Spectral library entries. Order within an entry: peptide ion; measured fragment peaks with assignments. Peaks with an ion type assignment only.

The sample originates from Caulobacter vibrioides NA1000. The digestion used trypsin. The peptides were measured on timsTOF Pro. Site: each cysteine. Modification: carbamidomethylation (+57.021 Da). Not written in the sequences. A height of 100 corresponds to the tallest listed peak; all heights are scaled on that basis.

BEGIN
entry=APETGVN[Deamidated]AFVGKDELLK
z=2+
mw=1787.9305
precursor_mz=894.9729
picco 1788.939: 100 "parent"
picco 1717.888: 10 "y16"
picco 670.309: 6 "b7"
picco 746.404: 6 "y14^2"
picco 765.377: 5 "b15^2"
picco 502.317: 5 "y4"
picco 652.289: 4 "b7-H2O"
picco 298.139: 4 "b3"
picco 886.473: 4 "parent-NH3^2"
picco 555.278: 4 "b6"
picco 381.176: 4 "b4-H2O"
picco 617.345: 3 "y5"
picco 850.946: 3 "y16-NH3^2"
picco 1234.653: 3 "y11"
picco 802.459: 3 "y7"
picco 901.544: 2 "y8"
picco 1048.606: 2 "y9"
picco 727.429: 2 "y6-H2O"
picco 1390.760: 1 "y13"
picco 456.205: 1 "b5"
END
Match confidence: very strong, 99%

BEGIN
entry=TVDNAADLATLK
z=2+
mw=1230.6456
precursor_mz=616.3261
picco 1031.534: 100 "y10"
picco 731.429: 62 "y7"
picco 660.387: 29 "y6"
picco 545.365: 26 "y5"
picco 802.471: 23 "y8"
picco 432.281: 20 "y4"
picco 501.229: 19 "b5"
picco 916.509: 16 "y9"
picco 316.149: 14 "b3"
picco 484.199: 13 "b5-NH3"
picco 260.197: 11 "y2"
picco 413.169: 10 "b4-NH3"
picco 361.244: 9 "y3"
picco 1014.503: 8 "y10-NH3"
picco 557.292: 5 "y11-NH3^2"
picco 450.244: 4 "y9-NH3^2"
picco 784.456: 4 "y8-H2O"
END
Match confidence: strong, 90%

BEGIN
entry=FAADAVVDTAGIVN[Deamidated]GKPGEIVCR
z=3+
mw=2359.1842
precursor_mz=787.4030
picco 1785.914: 100 "y17"
picco 1884.983: 53 "y18"
picco 1686.846: 49 "y16"
picco 830.416: 40 "y7"
picco 2071.047: 35 "y20"
picco 1956.018: 30 "y19"
picco 1130.562: 29 "y10"
picco 405.176: 26 "b4"
picco 1015.534: 24 "y9"
picco 1399.732: 23 "y13"
picco 575.281: 23 "b6"
picco 476.212: 21 "b5"
picco 1229.631: 21 "y11"
picco 1572.811: 17 "y15 13C"
picco 2360.202: 15 "parent"
picco 1571.819: 14 "y15"
picco 1470.772: 12 "y14"
picco 448.217: 12 "a5"
picco 2213.119: 12 "y22"
picco 258.107: 10 "internal AAD"
picco 329.144: 8 "internal AADA"
picco 547.288: 8 "a6"
picco 400.219: 7 "internal VN[Deamidated]GK"
picco 357.176: 7 "internal ADAV"
picco 1767.900: 7 "y17-H2O"
picco 219.112: 7 "b2"
picco 458.201: 6 "b5-H2O"
picco 674.349: 6 "b7"
picco 290.149: 6 "b3"
picco 1667.835: 5 "b18-NH3"
picco 345.139: 4 "internal DTAG"
picco 286.138: 4 "internal DAV"
picco 557.272: 4 "b6-H2O"
picco 1018.488: 3 "b11"
picco 1342.710: 3 "y12"
picco 2124.069: 3 "y21-H2O"
picco 301.151: 3 "internal N[Deamidated]GK"
picco 387.164: 3 "b4-H2O"
picco 733.364: 2 "y6"
picco 958.515: 2 "y8"
picco 1938.005: 2 "y19-H2O"
picco 789.376: 2 "b8"
picco 2053.028: 2 "y20-H2O"
picco 343.195: 2 "internal TAGI"
picco 385.210: 2 "internal DAVV"
picco 890.427: 2 "b9"
picco 646.355: 2 "a7"
picco 284.123: 2 "internal PGE"
END
Match confidence: very strong, 99%